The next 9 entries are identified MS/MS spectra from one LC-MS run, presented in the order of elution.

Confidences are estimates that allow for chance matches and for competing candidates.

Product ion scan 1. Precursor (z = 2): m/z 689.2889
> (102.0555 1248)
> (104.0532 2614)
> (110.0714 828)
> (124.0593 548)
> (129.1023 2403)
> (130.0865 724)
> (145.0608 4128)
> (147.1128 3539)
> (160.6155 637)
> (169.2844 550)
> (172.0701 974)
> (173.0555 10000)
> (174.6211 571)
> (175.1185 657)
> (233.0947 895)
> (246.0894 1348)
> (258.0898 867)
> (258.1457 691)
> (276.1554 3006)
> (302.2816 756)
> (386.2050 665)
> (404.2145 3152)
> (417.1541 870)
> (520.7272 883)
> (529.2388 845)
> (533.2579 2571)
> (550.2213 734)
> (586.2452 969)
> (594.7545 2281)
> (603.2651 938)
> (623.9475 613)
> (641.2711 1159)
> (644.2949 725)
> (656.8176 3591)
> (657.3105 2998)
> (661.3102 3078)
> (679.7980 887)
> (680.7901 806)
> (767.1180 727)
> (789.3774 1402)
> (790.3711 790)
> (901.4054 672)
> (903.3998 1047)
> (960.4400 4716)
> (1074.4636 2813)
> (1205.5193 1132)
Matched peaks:
mz,ion
147.1128,y1
276.1554,y2
404.2145,y3
533.2579,y4
661.3102,y5
789.3774,y6
960.4400,y8
1205.5193,y10
603.2651,y10(2+)
173.0555,b1
129.1023,y1-H2O
130.0865,y1-NH3
258.1457,y2-H2O
386.2050,y3-H2O
644.2949,y5-NH3
594.7545,y10-NH3(2+)
145.0608,a1
172.0701,internal NG
246.0894,internal MN
417.1541,internal MNGN
102.0555,Imm-E
104.0532,Imm-M
Match: [Carbamyl]-EMNGNQQEQEK
Match probability: 0.99
Intensity explained: 67% | Taxon: Homo sapiens

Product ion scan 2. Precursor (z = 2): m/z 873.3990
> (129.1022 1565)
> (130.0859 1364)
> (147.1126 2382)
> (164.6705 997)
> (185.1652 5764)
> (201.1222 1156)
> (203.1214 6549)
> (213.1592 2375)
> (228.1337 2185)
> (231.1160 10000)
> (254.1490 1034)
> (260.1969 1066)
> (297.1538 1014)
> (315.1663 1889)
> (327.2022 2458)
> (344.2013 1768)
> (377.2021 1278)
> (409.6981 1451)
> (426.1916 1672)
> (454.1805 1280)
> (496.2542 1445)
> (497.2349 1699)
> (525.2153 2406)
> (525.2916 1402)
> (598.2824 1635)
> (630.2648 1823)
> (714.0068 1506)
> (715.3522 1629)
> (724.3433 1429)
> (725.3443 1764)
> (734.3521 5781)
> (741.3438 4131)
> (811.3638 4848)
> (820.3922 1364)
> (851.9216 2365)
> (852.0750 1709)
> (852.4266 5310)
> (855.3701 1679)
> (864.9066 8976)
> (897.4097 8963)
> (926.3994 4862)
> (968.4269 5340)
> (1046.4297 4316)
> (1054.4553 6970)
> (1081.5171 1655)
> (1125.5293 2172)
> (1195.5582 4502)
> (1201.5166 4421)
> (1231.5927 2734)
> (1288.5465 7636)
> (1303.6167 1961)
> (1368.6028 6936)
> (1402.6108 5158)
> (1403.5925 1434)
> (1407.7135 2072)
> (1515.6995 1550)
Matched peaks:
mz,ion
496.2542,y4
724.3433,y6
811.3638,y7
926.3994,y8
1054.4553,y9
1201.5166,y10
1288.5465,y11
1402.6108,y12
1515.6995,y13
231.1160,b2
344.2013,b3
820.3922,b7
203.1214,a2
297.1538,internal LNS-H2O
315.1663,internal LNS
327.2022,internal VLN
Match: MVLNSFQDSNNSYAR
Match probability: 0.99
Intensity explained: 36% | Taxon: Homo sapiens

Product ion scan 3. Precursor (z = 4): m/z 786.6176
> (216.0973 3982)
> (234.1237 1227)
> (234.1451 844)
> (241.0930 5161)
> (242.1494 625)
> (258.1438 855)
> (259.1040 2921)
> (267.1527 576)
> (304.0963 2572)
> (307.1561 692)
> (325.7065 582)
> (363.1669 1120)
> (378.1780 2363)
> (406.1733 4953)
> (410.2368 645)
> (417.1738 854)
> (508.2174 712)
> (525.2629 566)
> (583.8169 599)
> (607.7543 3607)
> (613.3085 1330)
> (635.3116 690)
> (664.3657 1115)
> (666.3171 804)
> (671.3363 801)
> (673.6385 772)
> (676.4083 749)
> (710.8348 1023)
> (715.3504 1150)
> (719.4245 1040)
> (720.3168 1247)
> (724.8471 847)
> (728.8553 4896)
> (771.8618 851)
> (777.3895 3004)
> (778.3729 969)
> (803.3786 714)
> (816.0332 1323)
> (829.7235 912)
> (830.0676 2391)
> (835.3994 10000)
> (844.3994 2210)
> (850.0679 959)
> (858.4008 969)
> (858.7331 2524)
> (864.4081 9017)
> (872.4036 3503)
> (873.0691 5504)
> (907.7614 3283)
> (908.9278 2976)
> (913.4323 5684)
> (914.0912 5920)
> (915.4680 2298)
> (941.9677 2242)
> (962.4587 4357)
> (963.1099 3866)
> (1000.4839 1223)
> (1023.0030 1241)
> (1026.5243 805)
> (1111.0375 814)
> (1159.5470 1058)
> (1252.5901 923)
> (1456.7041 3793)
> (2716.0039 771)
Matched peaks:
mz,ion
234.1451,y2
664.3657,y6
915.4680,y8
1159.5470,y10
1456.7041,y13
728.8553,y13(2+)
941.9677,y17(2+)
1111.0375,y20(2+)
1252.5901,y23(2+)
835.3994,y23(3+)
864.4081,y24(3+)
913.4323,y25(3+)
962.4587,y26(3+)
259.1040,b2
406.1733,b3
241.0930,b2-H2O
378.1780,a3
508.2174,internal PGEHS
Match: [Carbamyl]-TNFFSPGEHSNPSNKPTVEDNHGPYISK
Match probability: 0.90
Intensity explained: 46% | Taxon: Homo sapiens

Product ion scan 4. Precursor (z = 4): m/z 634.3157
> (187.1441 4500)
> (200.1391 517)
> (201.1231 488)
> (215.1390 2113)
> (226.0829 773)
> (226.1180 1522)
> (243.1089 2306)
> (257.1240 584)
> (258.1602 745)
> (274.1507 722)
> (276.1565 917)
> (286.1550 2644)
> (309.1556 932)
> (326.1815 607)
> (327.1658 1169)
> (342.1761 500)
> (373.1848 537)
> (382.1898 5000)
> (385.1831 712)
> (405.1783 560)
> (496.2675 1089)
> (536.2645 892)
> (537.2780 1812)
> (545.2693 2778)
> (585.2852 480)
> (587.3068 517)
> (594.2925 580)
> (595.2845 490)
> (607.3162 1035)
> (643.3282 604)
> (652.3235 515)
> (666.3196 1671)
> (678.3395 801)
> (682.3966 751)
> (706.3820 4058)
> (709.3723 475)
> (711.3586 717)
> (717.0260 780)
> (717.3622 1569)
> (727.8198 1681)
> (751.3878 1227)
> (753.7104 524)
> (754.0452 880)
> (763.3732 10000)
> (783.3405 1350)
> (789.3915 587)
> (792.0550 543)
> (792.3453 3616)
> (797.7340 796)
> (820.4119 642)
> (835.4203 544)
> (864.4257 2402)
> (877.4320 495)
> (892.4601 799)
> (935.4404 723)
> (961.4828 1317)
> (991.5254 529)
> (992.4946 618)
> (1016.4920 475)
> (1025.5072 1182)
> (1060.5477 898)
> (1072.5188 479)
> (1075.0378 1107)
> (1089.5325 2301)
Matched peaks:
mz,ion
537.2780,y4
666.3196,y5
763.3732,y6
382.1898,y6(2+)
864.4257,y7
1089.5325,y9
545.2693,y9(2+)
789.3915,y13(2+)
1025.5072,y17(2+)
1075.0378,y18(2+)
717.0260,y18(3+)
797.7340,y20(3+)
257.1240,b3
385.1831,b4
835.4203,b15(2+)
373.1848,y6-H2O(2+)
536.2645,y9-H2O(2+)
1016.4920,y17-H2O(2+)
595.2845,b6-H2O
877.4320,b16-NH3(2+)
187.1441,internal TL-CO
215.1390,internal TL
226.1180,internal PQ
243.1089,internal NQ
309.1556,internal PQT-H2O
327.1658,internal PQT
342.1761,internal NQV
717.3622,y18(3+) M+1
Match: AANQVEETLHTHLPQTPETNFR with an M+1 precursor
Match probability: 0.90
Intensity explained: 58% | Taxon: Homo sapiens

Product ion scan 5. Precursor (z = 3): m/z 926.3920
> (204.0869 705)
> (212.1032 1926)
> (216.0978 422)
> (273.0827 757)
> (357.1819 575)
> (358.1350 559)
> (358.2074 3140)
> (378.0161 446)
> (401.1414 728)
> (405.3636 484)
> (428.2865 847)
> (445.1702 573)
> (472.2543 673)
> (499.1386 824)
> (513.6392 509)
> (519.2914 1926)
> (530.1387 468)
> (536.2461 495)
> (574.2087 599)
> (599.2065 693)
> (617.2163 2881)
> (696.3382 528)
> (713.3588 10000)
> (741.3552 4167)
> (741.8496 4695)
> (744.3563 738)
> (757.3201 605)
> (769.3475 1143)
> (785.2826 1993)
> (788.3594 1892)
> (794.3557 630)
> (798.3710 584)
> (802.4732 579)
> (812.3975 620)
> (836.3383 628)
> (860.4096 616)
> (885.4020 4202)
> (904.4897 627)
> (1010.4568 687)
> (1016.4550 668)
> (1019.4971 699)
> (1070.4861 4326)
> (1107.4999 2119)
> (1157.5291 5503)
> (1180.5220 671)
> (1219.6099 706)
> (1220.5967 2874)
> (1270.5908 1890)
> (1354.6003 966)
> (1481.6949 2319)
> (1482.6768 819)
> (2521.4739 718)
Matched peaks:
mz,ion
358.2074,y3
472.2543,y4
713.3588,y7
357.1819,y7(2+)
885.4020,y9
1070.4861,y11
1157.5291,y12
1270.5908,y13
1481.6949,y15
741.3552,y15(2+)
798.3710,y16(2+)
273.0827,b2
401.1414,b3
617.2163,b5
696.3382,y7-NH3
1180.5220,y22-NH3(2+)
499.1386,b4-NH3
599.2065,b5-H2O
785.2826,b6-H2O
212.1032,internal NP
216.0978,internal TN
358.1350,internal GQGD
Match: [Carbamyl]-NDQDTWDYTNPNLSGQGDPGSNPNK
Match probability: 0.99
Intensity explained: 62% | Taxon: Homo sapiens

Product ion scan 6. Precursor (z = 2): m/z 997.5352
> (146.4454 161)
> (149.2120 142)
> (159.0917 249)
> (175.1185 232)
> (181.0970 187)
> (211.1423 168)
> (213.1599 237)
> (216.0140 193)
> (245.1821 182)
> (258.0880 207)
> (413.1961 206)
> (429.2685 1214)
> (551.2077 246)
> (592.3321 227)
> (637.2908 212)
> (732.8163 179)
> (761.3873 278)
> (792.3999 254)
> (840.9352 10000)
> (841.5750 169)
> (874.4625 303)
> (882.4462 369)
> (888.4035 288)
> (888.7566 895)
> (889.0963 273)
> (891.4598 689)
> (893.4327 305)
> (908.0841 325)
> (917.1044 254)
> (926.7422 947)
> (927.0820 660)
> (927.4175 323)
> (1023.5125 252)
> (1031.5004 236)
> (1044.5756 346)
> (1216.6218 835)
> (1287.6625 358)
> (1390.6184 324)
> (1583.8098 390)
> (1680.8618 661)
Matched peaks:
mz,ion
175.1185,y1
761.3873,y7
1044.5756,y10
1216.6218,y12
1287.6625,y13
1583.8098,y16
1680.8618,y17
840.9352,y17(2+)
891.4598,y18(2+)
213.1599,b2
882.4462,y18-H2O(2+)
Match: VLTPPQAAGDGILATTANQR
Match probability: 0.90
Intensity explained: 60% | Taxon: Homo sapiens

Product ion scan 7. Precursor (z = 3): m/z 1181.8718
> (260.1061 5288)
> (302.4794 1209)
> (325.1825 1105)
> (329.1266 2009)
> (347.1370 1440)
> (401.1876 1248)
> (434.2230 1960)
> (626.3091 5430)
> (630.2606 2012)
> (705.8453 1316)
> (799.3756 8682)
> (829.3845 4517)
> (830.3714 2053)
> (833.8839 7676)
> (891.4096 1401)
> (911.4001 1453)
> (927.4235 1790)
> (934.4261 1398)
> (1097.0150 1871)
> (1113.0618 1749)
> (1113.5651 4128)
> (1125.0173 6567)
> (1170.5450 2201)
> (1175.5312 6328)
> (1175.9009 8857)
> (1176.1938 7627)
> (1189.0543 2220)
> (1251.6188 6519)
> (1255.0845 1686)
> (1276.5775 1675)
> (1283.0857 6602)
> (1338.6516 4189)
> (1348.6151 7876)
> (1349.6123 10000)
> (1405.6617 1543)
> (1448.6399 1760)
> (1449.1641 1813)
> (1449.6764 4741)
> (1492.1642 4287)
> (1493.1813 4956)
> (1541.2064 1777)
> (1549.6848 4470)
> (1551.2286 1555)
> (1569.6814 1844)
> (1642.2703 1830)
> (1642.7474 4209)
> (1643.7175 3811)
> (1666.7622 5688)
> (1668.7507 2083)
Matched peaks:
mz,ion
434.2230,y4
799.3756,y7
927.4235,y8
1251.6188,y11
626.3091,y11(2+)
1338.6516,y12
1666.7622,y15
833.8839,y15(2+)
934.4261,y17(2+)
1125.0173,y21(2+)
1189.0543,y22(2+)
1283.0857,y24(2+)
1348.6151,y25(2+)
1492.1642,y28(2+)
1642.2703,y31(2+)
260.1061,b2
347.1370,b3
1448.6399,b14
329.1266,b3-H2O
630.2606,b6-NH3
829.3845,b8-H2O
830.3714,b8-NH3
1175.5312,precursor-H2O(3+)
Match: QMSVNSSIMGMQGPNLSNPC[Carbamidomethyl]ASPQVQPMHSEAK with an M+1 precursor
Match probability: 0.90
Intensity explained: 55% | Taxon: Homo sapiens

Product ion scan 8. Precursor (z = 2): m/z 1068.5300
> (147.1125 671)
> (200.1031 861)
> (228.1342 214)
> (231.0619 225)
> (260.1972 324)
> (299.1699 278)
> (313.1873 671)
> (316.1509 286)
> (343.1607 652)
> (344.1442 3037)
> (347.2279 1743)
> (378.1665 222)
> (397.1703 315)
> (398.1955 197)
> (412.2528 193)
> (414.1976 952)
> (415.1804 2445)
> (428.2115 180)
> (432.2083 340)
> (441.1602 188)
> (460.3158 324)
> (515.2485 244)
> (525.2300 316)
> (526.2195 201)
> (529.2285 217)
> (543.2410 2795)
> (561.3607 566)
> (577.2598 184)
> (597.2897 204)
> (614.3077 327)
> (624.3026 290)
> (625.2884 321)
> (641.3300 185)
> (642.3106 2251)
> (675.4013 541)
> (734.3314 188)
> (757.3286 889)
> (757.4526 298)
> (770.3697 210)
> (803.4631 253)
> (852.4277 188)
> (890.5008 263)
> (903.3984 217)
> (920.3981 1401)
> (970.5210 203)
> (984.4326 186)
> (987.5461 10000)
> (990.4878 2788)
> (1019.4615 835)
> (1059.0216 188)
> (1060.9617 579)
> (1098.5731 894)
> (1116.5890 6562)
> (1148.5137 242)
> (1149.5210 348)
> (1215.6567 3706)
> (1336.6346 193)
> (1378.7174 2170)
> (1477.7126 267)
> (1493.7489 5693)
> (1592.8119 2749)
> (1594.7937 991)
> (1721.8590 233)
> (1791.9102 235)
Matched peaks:
mz,ion
147.1125,y1
260.1972,y2
347.2279,y3
460.3158,y4
561.3607,y5
675.4013,y6
803.4631,y7
890.5008,y8
987.5461,y9
1116.5890,y10
1215.6567,y11
1378.7174,y12
1493.7489,y13
1592.8119,y14
1791.9102,y16
231.0619,b2
344.1442,b3
415.1804,b4
543.2410,b5
642.3106,b6
757.3286,b7
920.3981,b8
1019.4615,b9
1148.5137,b10
970.5210,y9-NH3
1098.5731,y10-H2O
852.4277,y15-NH3(2+)
397.1703,b4-H2O
525.2300,b5-H2O
526.2195,b5-NH3
624.3026,b6-H2O
625.2884,b6-NH3
316.1509,a3
515.2485,a5
1059.0216,precursor-H2O(2+)
200.1031,internal AQ
228.1342,internal QV
299.1699,internal AQV
313.1873,internal IAQ
343.1607,internal QVD
378.1665,internal VDY
412.2528,internal IAQV
414.1976,internal AQVD
428.2115,internal DIAQ
1149.5210,b10 M+1
Match: DDIAQVDYVEPSQNTISLK with an M+1 precursor
Match probability: 0.90
Intensity explained: 88% | Taxon: Homo sapiens

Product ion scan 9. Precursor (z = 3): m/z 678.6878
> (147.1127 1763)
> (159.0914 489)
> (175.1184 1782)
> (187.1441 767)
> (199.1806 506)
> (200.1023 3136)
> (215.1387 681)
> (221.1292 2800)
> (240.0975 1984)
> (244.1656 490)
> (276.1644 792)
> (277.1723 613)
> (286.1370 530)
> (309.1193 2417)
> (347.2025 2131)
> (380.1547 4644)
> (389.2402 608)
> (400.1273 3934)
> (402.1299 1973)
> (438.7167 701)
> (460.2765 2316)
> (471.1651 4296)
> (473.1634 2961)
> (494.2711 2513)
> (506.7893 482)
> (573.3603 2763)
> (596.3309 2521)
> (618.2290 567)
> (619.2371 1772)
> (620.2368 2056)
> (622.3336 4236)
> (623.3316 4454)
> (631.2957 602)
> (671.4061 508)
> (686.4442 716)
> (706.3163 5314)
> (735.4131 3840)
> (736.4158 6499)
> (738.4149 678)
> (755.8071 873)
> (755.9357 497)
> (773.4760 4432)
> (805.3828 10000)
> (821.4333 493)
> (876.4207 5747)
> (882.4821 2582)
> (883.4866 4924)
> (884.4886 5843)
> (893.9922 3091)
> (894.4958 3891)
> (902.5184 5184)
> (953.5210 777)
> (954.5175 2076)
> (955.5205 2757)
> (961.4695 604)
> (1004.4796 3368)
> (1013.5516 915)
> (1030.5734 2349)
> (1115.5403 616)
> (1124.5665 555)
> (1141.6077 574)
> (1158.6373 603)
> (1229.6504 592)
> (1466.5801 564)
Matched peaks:
mz,ion
147.1127,y1
389.2402,y3
460.2765,y4
573.3603,y5
686.4442,y6
773.4760,y7
902.5184,y8
1030.5734,y9
1158.6373,y10
706.3163,b5
805.3828,b6
876.4207,b7
438.7167,b7(2+)
1004.4796,b8
631.2957,b10(2+)
1013.5516,y9-NH3
506.7893,y9-H2O(2+)
1141.6077,y10-NH3
Match: [Carbamyl]-YERDVVAQQESILALEK
Match probability: 0.99
Intensity explained: 33% | Taxon: Homo sapiens

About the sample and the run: The specimen is from Homo sapiens. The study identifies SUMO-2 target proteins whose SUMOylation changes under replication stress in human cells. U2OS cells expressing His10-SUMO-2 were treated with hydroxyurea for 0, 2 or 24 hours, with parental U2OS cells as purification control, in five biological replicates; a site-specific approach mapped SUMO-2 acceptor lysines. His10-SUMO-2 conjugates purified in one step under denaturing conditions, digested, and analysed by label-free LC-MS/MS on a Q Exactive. Conditions of this sample: strain: U2OS; treatment: hydroxyurea; time: 24 h; extract: His10-SUMO-2 conjugate purification (denaturing). Protease: trypsin. The data were collected using HCD fragmentation.